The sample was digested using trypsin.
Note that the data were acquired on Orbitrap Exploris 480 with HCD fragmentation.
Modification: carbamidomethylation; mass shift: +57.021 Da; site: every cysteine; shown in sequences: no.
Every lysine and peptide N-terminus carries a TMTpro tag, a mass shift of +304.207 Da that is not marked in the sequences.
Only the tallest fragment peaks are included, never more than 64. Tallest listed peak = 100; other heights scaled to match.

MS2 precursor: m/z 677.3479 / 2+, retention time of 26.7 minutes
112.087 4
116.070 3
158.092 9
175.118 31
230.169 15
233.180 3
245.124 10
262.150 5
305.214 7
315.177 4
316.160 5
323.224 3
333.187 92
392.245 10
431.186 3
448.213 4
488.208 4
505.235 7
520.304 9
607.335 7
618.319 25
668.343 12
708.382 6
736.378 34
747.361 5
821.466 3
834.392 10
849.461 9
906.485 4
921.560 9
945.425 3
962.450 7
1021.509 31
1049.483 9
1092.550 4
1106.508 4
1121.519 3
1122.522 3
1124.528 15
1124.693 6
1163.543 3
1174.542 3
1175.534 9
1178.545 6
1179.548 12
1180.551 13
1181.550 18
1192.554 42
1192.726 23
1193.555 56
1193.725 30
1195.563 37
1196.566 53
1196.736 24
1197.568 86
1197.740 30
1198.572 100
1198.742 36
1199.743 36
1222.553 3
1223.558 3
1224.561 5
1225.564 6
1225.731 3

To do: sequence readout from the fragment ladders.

For precursor m/z 677.3479 and charge 2+: neutral mass 1352.681 Da.

Start at 19.018 (water plus a proton) and follow the y series from the C-terminus:
y1 175.118: +156.100 = R
y2 262.150: +87.032 = S
y3 333.187: +71.037 = A
y4 448.213: +115.026 = D
y5 505.235: +57.022 = G
y6 618.319: +113.084 = L/I
Spacing between the final y ion and MH+: 735.37 = a gap, left open

b series read N-terminus first; origin at a proton (1.007):
b? 736.378: +735.371 = a gap, left open
b? 849.461: +113.083 = L/I
b? 1021.509: +172.048 = a mass that would fit D + G
b? 1092.550: +71.041 = A
Last b -> MH+ - H2O (whole peptide): 243.13 = a mass that would fit R + S

Partial sequence: [735.371]LGDASR. L = Leu or Ile.

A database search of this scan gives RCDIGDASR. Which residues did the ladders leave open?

735.371 Da is [TMTpro]-RC[Carbamidomethyl]D, whose residues add up to 735.366.
Whole peptide: calculated 1352.679 Da, measured 1352.681.

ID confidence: 0.99
Peak assignments: {"175.118": "y1", "262.150": "y2", "333.187": "y3", "448.213": "y4", "505.235": "y5", "618.319": "y6", "736.378": "b3", "849.461": "b4", "1021.509": "b6", "1092.550": "b7", "158.092": "y1-NH3", "245.124": "y2-NH3", "315.177": "y3-H2O", "316.160": "y3-NH3", "431.186": "y4-NH3", "488.208": "y5-NH3", "708.382": "a3", "668.343": "prec-H2O++", "112.087": "R-NH3 immonium", "305.214": "cleaved tag"}